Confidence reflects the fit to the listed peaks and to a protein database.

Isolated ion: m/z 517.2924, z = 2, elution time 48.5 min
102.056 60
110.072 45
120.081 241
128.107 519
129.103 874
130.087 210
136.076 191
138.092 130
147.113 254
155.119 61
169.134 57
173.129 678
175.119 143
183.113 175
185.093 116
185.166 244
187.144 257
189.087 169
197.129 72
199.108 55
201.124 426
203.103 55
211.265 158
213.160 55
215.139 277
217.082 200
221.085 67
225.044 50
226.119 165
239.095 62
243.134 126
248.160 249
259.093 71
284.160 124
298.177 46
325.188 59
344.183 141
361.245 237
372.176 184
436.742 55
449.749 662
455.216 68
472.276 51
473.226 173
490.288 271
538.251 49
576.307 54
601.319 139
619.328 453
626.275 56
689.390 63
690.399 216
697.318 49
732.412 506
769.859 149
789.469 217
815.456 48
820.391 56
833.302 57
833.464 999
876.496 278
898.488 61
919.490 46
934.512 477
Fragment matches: y1 147.113, y2 248.160, y3 361.245, y4 490.288, y5 619.328, y6 732.412, y7 833.464, y8 934.512, b2 201.124, y1-H2O 129.103, y1-NH3 130.087, y4-H2O 472.276, y5-H2O 601.319, y7-H2O 815.456, b2-H2O 183.113, b3-H2O 284.160, a2 173.129, TT-H2O internal 185.093, TL-CO internal 187.144, TL-H2O internal 197.129, TT internal 203.103, TL internal 215.139, LE internal 243.134, EE internal 259.093, TLE internal 344.183, LEE internal 372.176, TLEE internal 473.226, Imm-E 102.056
Possible peptides:
* VTTLEELTK [0.99]
Calculated monoisotopic mass: 1032.5703 Da; Bonds covered: 8 of 8; Organism: Clostridioides difficile; Residues the ladder does not order: none

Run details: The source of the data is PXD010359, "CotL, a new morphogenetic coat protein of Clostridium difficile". The sample comes from Clostridioides difficile 630. Sample conditions: strain: 630; material: spores; extract: total spore proteins, urea 8 M. The digestion used trypsin. Measured on Q Exactive HF (HCD).